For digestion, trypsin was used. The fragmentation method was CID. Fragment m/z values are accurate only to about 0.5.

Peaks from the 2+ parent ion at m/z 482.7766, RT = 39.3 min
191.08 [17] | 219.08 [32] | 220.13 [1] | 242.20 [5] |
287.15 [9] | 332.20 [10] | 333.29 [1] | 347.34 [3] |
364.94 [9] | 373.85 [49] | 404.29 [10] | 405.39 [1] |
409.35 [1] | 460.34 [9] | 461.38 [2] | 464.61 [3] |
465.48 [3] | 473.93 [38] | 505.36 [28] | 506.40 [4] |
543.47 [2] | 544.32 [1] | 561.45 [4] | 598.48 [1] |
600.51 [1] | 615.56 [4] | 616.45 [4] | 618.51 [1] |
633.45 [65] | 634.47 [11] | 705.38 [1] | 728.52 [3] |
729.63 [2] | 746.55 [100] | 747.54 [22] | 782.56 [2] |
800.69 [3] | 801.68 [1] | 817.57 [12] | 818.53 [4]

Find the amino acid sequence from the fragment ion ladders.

Precursor neutral mass is 963.539 Da (m/z 482.7766, charge state 2+).

With water plus a proton (19.018) as the starting point, the y ladder from the C-terminus reads:
y 347.34: +328.32 = an unread stretch
y 404.29: +56.95 = G
y 505.36: +101.07 = T
y 633.45: +128.09 = K/Q
y 746.55: +113.10 = L/I
y 817.57: +71.02 = A
Between the last y ion and the whole peptide (MH+): 146.98 = F

b series, N-terminal residue first, counted from a proton (1.007):
b2 219.08: +218.07 = a gap consistent with A + F, or A + M(+15.99), or C + D, or M + S
b3 332.20: +113.12 = L/I
b4 460.34: +128.14 = K/Q
b5 561.45: +101.11 = T
b 818.53: +257.08 = a gap consistent with A + W, or E + K/Q, or R + T
Last b ion to whole peptide (MH+, less water): 128.01 = K/Q

Given the precursor mass, the b ion at 818.53 and the y ion at 347.34 break bonds that are 200.32 apart: a gap consistent with A + E, or C + P, or L/I + S, or T + V

That gives FAL(K/Q)TG<gap 200.32>(K/Q); these steps do not settle the rest. Mass does not tell L from I, so L stands for either.

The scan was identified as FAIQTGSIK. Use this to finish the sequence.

200.32 = SI (calculated 200.116)
The whole peptide comes to 963.539 Da, against 963.539 measured.

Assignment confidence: very strong
Labelled peaks: 746.55 is y7, 633.45 is y6, 373.85 is y7²⁺, 473.93 is precursor-H2O²⁺, 219.08 is b2, 505.36 is y5, 747.54 is y7+i, 191.08 is a2, 817.57 is y8, 634.47 is y6+i, 404.29 is y4, 332.20 is b3, 364.94 is y7-H2O²⁺, 460.34 is b4, 242.20 is y2-H2O, 616.45 is y6-NH3, 818.53 is b8, 615.56 is y6-H2O, 561.45 is b5, 506.40 is y5+i, 728.52 is y7-H2O, 347.34 is y3, 543.47 is b5-H2O, 461.38 is b4+i, 405.39 is y4+i